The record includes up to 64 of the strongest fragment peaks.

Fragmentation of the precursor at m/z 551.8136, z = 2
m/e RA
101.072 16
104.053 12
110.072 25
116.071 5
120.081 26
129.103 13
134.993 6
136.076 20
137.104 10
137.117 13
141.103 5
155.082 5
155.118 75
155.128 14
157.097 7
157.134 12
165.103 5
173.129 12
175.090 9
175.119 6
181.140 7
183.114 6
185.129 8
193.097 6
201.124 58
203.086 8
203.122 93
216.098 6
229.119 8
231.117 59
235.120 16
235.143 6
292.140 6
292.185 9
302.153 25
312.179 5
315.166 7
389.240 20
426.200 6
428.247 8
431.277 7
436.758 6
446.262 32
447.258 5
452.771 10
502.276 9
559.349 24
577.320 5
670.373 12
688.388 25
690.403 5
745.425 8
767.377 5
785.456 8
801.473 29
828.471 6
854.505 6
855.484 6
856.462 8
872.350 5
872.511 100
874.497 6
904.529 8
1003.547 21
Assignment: VMALELGPHK[Label:13C(6)15N(2)] (almost certain)
PTMs: a heavy SILAC label on K10
Formula: C43[13C]6H83N11[15N]2O13S
Calculated mass: 1101.6096 Da
Precursor mass error: +2.8 ppm
Explained intensity: 60%
Backbone bonds with an ion: 9 of 9
Protein match: L-xylulose reductase (DCXR, Q7Z4W1)
Taxon: Homo sapiens
Measured neutral mass: 1101.613 Da
Stretches of unproven order: none
Peak annotations: y1 = 155.128, y2 = 292.185, y3 = 389.240, y4 = 446.262, y5 = 559.349, y6 = 688.388, y7 = 801.473, y8 = 872.511, y8^2 = 436.758, y9 = 1003.547, y9^2 = 502.276, b2 = 231.117, b3 = 302.153, y1-H2O = 137.117, y6-H2O = 670.373, y8-H2O = 854.505, y8-NH3 = 855.484, y8-NH3^2 = 428.247, a2 = 203.122, int. GP = 155.082, int. AL-CO = 157.134, int. MA-CO = 175.090, int. AL = 185.129, int. MA = 203.086, int. PH = 235.120, int. GPH = 292.140, imm(M) = 104.053, imm(H) = 110.072

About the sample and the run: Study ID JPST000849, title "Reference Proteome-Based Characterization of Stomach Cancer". Sample source (organism): Homo sapiens. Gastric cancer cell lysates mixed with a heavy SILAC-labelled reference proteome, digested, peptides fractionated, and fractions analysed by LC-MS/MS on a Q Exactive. The sample: strain: SNU-16; material: cells; health: stomach cancer; fraction: fraction 6. Protease for the digest: trypsin. Spectra were recorded on Q Exactive using HCD fragmentation.